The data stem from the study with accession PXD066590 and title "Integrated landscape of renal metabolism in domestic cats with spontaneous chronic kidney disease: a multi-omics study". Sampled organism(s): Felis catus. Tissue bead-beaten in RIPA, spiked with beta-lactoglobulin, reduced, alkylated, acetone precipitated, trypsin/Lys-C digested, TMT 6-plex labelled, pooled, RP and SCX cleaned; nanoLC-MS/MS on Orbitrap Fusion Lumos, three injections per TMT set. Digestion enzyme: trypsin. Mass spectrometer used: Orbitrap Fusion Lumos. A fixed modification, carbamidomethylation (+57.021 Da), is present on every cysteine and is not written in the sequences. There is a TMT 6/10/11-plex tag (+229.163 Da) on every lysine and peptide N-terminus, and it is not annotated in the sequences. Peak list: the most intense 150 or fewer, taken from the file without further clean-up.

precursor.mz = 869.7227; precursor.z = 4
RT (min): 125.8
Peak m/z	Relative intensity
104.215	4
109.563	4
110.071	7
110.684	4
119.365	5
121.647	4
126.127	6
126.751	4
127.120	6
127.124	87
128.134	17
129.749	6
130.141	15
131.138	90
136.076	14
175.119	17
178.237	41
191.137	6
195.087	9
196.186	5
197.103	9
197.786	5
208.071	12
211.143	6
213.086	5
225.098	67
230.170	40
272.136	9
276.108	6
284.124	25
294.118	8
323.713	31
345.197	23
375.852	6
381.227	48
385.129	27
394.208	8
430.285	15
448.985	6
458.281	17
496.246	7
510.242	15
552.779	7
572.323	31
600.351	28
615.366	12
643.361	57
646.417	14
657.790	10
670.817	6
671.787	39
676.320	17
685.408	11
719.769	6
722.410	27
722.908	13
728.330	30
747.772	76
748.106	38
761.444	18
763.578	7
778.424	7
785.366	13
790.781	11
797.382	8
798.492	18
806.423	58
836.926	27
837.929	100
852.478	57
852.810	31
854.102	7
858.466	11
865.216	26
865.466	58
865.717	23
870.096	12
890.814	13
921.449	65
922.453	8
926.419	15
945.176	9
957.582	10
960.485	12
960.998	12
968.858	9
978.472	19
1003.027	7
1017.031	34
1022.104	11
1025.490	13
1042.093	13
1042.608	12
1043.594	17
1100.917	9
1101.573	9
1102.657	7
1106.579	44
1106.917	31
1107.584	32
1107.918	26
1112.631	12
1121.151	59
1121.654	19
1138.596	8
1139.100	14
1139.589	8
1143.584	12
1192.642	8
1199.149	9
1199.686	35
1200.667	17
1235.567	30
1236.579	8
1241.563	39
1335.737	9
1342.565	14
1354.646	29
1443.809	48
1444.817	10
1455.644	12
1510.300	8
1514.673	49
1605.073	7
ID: DINAYN[Deamidated]GQEPTEKLPFPIIDDKNR [almost certain]
Formula: C147[13C]12H250N35[15N]3O48
Precursor mass error: +0.4 ppm
Matched intensity: 59%
Bond coverage: 17 of 23
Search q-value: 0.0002
Protein match: Peroxiredoxin-6 (PRDX6, A0ABI7WE97)
Stretches of unproven order: P10-T11, P15-F16, P17-D20, K22-N23
Fragment ions: 131.138 = tag reporter, 127.124 = tag reporter, 747.772 = y15+++, 921.449 = b6, 1121.151 = y15++, 806.423 = b5, 865.466 = precursor-NH3++++, 852.478 = y18+++, 643.361 = b4, 381.227 = y4++, 1443.809 = y10, 230.170 = cleaved tag, 748.106 = y15+++ isotope, 1199.686 = y8, 1017.031 = b14++, 852.810 = y18+++ isotope, 323.713 = y3++, 572.323 = b3, 1235.567 = b9, 600.351 = y8++, 722.410 = y10++, 865.216 = precursor-H2O++++, 865.717 = precursor-NH3++++ isotope, 345.197 = b1, 1121.654 = y15++ isotope, 978.472 = b7, 798.492 = int(PTEKL), 761.444 = y4, 128.134 = tag reporter, 458.281 = b2, 175.119 = y1, 430.285 = a2, 130.141 = tag reporter, 136.076 = imm. Y, 646.417 = y3, 1139.100 = b16++, 722.908 = y10++ isotope, 890.814 = y19+++, 1112.631 = y15-NH3++, 960.485 = b13++, 615.366 = a4, 858.466 = y5-H2O, 1022.104 = y13++, 790.781 = y16+++, 685.408 = int(PTEK), 957.582 = y12++, 1444.817 = y10 isotope, 945.176 = y20+++, 968.858 = y21+++, 1335.737 = y19++, 272.136 = y2-NH3, 922.453 = b6 isotope, 1236.579 = b9 isotope, 778.424 = a5, 211.143 = int(LP), 126.127 = tag reporter, 127.120 = tag reporter